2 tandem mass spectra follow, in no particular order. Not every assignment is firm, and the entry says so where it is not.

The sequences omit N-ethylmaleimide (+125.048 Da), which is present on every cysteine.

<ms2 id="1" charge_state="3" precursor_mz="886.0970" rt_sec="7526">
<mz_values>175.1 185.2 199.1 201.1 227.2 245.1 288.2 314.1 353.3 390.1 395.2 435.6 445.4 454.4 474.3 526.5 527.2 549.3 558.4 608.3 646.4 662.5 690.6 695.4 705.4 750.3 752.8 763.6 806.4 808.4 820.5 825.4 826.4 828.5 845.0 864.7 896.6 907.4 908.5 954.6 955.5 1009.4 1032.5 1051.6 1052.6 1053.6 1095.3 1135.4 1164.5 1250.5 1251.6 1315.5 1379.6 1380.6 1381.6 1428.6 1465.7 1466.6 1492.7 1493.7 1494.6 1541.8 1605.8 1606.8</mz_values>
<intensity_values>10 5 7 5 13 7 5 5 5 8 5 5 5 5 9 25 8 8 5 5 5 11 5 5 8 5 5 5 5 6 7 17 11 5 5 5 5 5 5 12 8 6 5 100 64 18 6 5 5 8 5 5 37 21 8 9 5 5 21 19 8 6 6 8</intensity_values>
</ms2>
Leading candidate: (+42.01)-RVFIM(+15.99)DSCDELIPEYLNFIR (prob. 0.80) or anything else (prob. 0.20)
Fragment assignments:
175.1: y_1+
199.1: b_1+
288.2: y_2+
353.3: b_5++
445.4: b_3+
454.4: b_7++
526.5: y_8++
549.3: y_4+
558.4: b_4+
662.5: y_5+
690.6: b_10++
705.4: b_5+
808.4: y_6-NH3+
820.5: b_6+
825.4: y_6+
826.4: y_6+ M+1
907.4: b_7+
954.6: y_7+
955.5: y_7+ M+1
1051.6: y_8+
1052.6: y_8+ M+1
1135.4: b_8+
1164.5: y_9+
1250.5: b_9+
1251.6: b_9+ M+1
1379.6: b_10+
1380.6: b_10+ M+1
1492.7: b_11+
1493.7: b_11+ M+1
1605.8: b_12+

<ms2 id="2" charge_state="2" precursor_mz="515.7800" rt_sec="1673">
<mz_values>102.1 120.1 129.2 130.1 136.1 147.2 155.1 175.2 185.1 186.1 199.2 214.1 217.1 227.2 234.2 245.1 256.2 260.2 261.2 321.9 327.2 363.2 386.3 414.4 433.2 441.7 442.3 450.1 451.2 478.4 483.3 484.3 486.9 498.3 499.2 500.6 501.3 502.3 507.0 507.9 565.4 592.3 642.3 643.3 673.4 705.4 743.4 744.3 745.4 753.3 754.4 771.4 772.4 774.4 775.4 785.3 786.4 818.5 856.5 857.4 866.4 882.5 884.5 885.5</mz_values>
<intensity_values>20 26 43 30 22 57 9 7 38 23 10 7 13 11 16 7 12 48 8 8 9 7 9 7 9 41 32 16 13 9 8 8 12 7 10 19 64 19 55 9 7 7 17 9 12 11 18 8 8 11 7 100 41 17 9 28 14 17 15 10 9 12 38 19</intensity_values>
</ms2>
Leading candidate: (+42.01)-SRLDQELK (prob. 0.60) or anything else (prob. 0.40)
Fragment assignments:
102.1: a_1+
129.2: y_1-H2O+
147.2: y_1+
260.2: y_2+
321.9: b_5++
507.0: parent-H2O++
642.3: b_5+
643.3: b_5+ M+1
743.4: a_6+
745.4: y_6+
753.3: b_6-H2O+
771.4: b_6+
772.4: b_6+ M+1
856.5: a_7+
866.4: b_7-H2O+
884.5: b_7+
885.5: b_7+ M+1

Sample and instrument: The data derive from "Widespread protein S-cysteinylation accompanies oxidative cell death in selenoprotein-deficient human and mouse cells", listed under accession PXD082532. The study's record names Homo sapiens and Mus musculus. The study asks whether disrupting selenocysteine metabolism upstream of GPX4 drives oxidative cell death, measuring protein S-cysteinylation. PSTK-knockout human HT-1080 cells and Txnrd1-knockout mouse Pfa1 cells were treated with or without buthionine sulfoximine to deplete glutathione, in the presence of liproxstatin-1, and cysteinylated, NEM-capped and unmodified cysteines were quantified in the same run. Sample details: extract: in-gel tryptic digest. enzyme=trypsin. Acquisition: HCD on Orbitrap Fusion Lumos. Fragment masses are of low resolution, good to about 0.5 m/z.